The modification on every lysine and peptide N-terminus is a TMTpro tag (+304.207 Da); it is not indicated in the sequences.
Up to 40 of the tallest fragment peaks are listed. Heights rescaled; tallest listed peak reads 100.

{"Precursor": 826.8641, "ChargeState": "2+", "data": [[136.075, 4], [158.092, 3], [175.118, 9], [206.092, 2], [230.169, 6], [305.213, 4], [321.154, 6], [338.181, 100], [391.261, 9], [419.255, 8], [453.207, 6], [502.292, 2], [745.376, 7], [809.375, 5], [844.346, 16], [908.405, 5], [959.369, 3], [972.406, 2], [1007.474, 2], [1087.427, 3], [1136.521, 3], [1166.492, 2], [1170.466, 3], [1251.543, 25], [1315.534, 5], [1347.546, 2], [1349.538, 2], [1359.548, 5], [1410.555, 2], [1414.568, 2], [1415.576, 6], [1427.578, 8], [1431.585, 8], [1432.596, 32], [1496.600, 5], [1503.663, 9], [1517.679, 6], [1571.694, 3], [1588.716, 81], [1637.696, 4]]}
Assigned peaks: 175.118 y1 | 338.181 y2 | 453.207 y3 | 844.346 y6 | 959.369 y7 | 1087.427 y8 | 419.255 b1 | 809.375 b4 | 972.406 b5 | 1315.534 b8 | 158.092 y1-NH3 | 321.154 y2-NH3 | 1170.466 y9-CH4SO | 502.292 b2-CH4SO | 745.376 b4-CH4SO | 908.405 b5-CH4SO | 1007.474 b6-CH4SO | 1136.521 b7-CH4SO | 1251.543 b8-CH4SO | 391.261 a1 | 136.075 Y immonium | 305.213 tag ion
Candidate: NM(ox)QDM(diox)VEDYR
Assignment confidence: 0.90
Also possible: none close
PTMs: oxidation on M2 and dioxidation on M5
Theoretical neutral mass: 1651.7143 Da
Precursor error: -0.4 ppm
Matched intensity: 55%
Bond coverage: 8 of 9
From protein: Keratin, type II cytoskeletal 1 (KRT1, P04264)
Residues: 258-267
Taxon: Homo sapiens

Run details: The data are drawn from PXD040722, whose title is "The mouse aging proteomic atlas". The sample analysed here came from Mus musculus. Recorded for this sample: strain: C57BL/6J; genotype: wild type; mixed in run: ages 6, 15, 24 and 30 months. The peptides come from proteins digested with trypsin. Tandem mass spectra were obtained on Orbitrap Fusion Lumos.